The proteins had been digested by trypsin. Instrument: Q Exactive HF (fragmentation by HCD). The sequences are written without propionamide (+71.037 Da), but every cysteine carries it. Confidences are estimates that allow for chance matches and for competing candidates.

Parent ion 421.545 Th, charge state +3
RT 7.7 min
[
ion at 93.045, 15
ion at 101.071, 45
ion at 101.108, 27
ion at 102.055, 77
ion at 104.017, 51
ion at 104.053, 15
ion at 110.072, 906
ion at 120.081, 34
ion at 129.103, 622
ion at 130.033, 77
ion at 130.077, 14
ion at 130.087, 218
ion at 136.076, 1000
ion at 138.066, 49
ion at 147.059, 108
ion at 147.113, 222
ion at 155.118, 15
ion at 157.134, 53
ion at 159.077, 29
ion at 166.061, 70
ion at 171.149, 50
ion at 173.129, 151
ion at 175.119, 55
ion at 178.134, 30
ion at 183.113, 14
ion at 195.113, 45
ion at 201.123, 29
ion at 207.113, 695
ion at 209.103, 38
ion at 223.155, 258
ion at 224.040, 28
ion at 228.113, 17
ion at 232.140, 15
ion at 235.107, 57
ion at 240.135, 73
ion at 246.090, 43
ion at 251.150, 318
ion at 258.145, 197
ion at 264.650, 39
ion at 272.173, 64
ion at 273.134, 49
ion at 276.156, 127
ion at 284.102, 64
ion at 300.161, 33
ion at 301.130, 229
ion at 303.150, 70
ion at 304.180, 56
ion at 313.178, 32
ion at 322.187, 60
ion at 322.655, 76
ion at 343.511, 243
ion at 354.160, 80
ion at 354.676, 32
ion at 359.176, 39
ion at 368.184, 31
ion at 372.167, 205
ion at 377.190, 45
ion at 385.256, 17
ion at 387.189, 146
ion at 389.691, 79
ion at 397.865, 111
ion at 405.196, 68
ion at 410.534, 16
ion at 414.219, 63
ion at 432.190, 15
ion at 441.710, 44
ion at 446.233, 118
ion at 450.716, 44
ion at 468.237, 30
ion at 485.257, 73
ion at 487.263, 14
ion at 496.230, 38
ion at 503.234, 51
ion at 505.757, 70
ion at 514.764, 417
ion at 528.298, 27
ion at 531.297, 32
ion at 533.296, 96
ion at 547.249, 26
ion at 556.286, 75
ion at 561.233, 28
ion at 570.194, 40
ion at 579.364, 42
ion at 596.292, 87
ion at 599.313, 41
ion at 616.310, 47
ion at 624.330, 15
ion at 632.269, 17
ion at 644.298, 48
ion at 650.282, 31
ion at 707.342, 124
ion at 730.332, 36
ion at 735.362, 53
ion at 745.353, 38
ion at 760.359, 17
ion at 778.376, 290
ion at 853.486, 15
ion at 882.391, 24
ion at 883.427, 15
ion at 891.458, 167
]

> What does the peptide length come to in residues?
It has 10 residues.

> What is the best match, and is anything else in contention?
AYHLACKEEK - 0.99

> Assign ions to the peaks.
imm. Y: 136.076
imm. H: 110.072
a2: 207.113
y1-H2O: 129.103
y8 2+: 514.764
internal-HL: 251.150
y6: 778.376
internal-HL-CO: 223.155
y8 3+: 343.511
internal-YH: 301.130
y1: 147.113
y1-NH3: 130.087
b3: 372.167
y2-H2O: 258.145
y7: 891.458
y3-H2O: 387.189
y2: 276.156
y5: 707.342
y7 2+: 446.233
y9 3+: 397.865
y4: 533.296
y9 2+: 596.292
b3-H2O: 354.160
y6 2+: 389.691
imm. E: 102.055
b5: 556.286
b4: 485.257
y8-H2O 2+: 505.757
internal-CK: 303.150
y3: 405.196
internal-HLA: 322.187
b2: 235.107
internal-YH-CO: 273.134
internal-AC: 246.090
internal-LAC: 359.176
internal-HLAC: 496.230
b6: 730.332
internal-CKEE: 561.233
imm. K: 101.108
y6-H2O: 760.359
internal-CKE: 432.190